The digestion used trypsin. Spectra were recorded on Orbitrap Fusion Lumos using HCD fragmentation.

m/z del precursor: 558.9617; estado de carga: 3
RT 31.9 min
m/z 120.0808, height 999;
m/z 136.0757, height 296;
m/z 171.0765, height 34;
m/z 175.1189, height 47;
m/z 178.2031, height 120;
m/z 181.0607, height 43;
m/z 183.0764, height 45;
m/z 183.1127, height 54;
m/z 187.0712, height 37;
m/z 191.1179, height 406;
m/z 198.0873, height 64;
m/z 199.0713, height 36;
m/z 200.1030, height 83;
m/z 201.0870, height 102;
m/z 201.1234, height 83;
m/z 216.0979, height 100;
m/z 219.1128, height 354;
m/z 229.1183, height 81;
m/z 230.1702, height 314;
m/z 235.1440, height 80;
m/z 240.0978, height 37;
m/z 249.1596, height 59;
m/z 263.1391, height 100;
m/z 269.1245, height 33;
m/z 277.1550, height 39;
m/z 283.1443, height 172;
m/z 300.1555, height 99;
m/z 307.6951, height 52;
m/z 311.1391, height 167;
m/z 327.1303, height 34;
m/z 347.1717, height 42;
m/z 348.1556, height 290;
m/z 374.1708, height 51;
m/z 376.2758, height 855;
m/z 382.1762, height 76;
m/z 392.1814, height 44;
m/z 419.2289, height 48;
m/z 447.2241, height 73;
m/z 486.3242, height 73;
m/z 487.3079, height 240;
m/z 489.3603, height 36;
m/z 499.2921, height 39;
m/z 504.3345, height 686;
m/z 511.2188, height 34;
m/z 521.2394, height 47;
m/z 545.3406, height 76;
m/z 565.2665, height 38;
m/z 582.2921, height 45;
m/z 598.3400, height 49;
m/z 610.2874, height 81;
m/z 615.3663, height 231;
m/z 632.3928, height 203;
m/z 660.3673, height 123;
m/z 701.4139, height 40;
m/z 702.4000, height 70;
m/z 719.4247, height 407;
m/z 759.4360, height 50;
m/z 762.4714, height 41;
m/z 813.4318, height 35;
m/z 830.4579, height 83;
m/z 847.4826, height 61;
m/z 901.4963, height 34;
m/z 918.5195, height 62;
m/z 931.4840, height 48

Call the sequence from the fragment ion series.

The neutral mass of the precursor (m/z 558.9617, 3+) is 1673.863 Da.

Take water plus a proton (19.018) as the start and read the y series from the C-terminus:
y1 376.2758: +357.2580 = K(+229.16)
y2 504.3345: +128.0587 = Q
y3 632.3928: +128.0583 = Q
y4 719.4247: +87.0319 = S
y5 847.4826: +128.0579 = Q
y6 918.5195: +71.0369 = A
From the final y ion to the whole peptide (MH+): 756.35 = an unassigned stretch

For the b series, read from the N-terminus and start from a proton (1.007):
b2 219.1128: +218.1055 = maybe A + F; order not shown
b3 348.1556: +129.0428 = E
b4 447.2241: +99.0685 = V
b5 610.2874: +163.0633 = Y

Given the precursor mass, the b ion at 610.2874 and the y ion at 918.5195 break bonds that are 147.07 apart: F

The steps fix [gap 218.1055]EVYFAQSQQK[+229.1629], where a mass stands for residues that they leave open.

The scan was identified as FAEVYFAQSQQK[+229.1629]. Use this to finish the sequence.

218.1055 Da is FA, whose residues add up to 218.106.
Total: 1673.862 Da calculated, 1673.863 Da from the precursor.

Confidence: 99%
Peak annotations: 120.0808 = F immonium; 136.0757 = Y immonium; 183.0764 = int AE-H2O; 191.1179 = a2; 198.0873 = int QS-H2O; 200.1030 = int AQ; 201.0870 = int AE; 201.1234 = int EV-CO; 216.0979 = int QS; 219.1128 = b2; 229.1183 = int EV; 230.1702 = cleaved tag; 235.1440 = int VY-CO; 263.1391 = int VY; 283.1443 = int YF-CO; 300.1555 = int AEV; 311.1391 = int YF; 347.1717 = int FAQ; 348.1556 = b3; 374.1708 = int EVY-H2O; 376.2758 = y1; 382.1762 = int YFA; 392.1814 = int EVY; 419.2289 = a4; 447.2241 = b4; 486.3242 = y2-H2O; 487.3079 = y2-NH3; 504.3345 = y2; 582.2921 = a5; 610.2874 = b5; 615.3663 = y3-NH3; 632.3928 = y3; 701.4139 = y4-H2O; 702.4000 = y4-NH3; 719.4247 = y4; 830.4579 = y5-NH3; 847.4826 = y5; 901.4963 = y6-NH3; 918.5195 = y6